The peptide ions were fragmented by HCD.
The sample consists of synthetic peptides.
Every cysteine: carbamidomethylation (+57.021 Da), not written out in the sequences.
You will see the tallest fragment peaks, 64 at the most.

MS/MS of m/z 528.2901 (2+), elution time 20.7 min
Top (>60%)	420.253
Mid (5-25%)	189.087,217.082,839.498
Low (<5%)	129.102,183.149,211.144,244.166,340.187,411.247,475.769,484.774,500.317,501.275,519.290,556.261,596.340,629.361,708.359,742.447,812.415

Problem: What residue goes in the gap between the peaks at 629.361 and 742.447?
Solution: gap=113.086; residue=leucine or isoleucine (L/I); residue mass=113.084

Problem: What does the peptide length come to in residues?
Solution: Its length is 9 residues.

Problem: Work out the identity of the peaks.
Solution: y1-H2O+ at 129.102, PL-CO internal at 183.149, a2+ at 189.087, PL internal at 211.144, b2+ at 217.082, y2+ at 244.166, EPL internal at 340.187, y7-H2O++ at 411.247, y7++ at 420.253, y8-H2O++ at 475.769, y8++ at 484.774, y4+ at 500.317, precursor-H2O++ at 519.290, b5+ at 556.261, PLEKQ internal at 596.340, y5+ at 629.361, y6+ at 742.447, b7+ at 812.415, y7+ at 839.498

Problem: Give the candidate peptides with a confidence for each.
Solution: SEPLEKQPK
Match confidence: 99%

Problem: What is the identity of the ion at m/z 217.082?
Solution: That's b2+ at m/z 217.082, in other words the first 2 residues (SE), charge 1+.

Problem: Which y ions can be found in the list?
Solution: y2, y4, y5, y6, y7 and y8.

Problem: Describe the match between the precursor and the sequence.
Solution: We calculate m/z 528.2902, so the error is -0.2 ppm.